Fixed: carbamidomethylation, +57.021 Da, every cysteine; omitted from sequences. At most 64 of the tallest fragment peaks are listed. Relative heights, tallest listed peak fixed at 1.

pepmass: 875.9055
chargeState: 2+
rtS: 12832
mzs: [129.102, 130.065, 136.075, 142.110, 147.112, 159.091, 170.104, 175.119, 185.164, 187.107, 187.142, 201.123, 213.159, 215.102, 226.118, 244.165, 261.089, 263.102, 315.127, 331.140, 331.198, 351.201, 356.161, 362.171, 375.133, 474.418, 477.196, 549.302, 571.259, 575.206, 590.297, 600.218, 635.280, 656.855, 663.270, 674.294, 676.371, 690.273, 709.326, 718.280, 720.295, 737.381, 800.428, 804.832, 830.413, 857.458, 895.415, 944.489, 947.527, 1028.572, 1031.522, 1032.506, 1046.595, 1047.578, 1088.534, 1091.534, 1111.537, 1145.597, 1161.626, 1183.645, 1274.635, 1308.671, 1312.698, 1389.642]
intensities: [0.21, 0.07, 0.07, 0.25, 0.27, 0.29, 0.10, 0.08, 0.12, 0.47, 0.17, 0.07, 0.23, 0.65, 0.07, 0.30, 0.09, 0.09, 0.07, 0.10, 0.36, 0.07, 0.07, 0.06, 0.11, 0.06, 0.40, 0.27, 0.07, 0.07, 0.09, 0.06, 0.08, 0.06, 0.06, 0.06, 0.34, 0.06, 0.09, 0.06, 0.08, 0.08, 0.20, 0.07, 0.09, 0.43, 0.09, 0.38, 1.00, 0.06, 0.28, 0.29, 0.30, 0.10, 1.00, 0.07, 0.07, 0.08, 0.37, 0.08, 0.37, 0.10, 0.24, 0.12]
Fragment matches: 1088.53 -> y11, 215.10 -> b2, 187.11 -> a2, 857.46 -> y8, 477.20 -> b4, 944.49 -> y9, 1274.64 -> y12, 331.20 -> y3, 244.17 -> y2, 159.09 -> W immonium, 1031.52 -> y10, 147.11 -> y1, 129.10 -> y1-18, 800.43 -> y7, 1389.64 -> y13, 331.14 -> WGS internal, 263.10 -> FD internal, 590.30 -> y5, 635.28 -> a5, 720.30 -> b6, 362.17 -> b3, 663.27 -> b5
First choice: DVFDWGSSGPLCVSPK
ID confidence: 99%
Modified residues: only the fixed ones | Chemical formula: C78H115N19O25S | Explained intensity: 51% | Backbone bonds with an ion: 12 of 15 | Protein: Complement component C1q receptor (CD93, Q9NPY3) | Organism: Homo sapiens

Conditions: Material from Homo sapiens was analysed. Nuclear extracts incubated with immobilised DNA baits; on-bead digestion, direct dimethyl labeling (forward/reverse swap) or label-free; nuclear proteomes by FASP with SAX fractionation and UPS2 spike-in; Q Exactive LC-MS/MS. The sample: material: peripheral blood mononuclear cell nuclear extract; treatment: none (nuclear proteome); extract: nuclear extract, FASP digest; method: label-free, SAX fractionation; fraction: SAX pH 6. Which fragmentation method? HCD.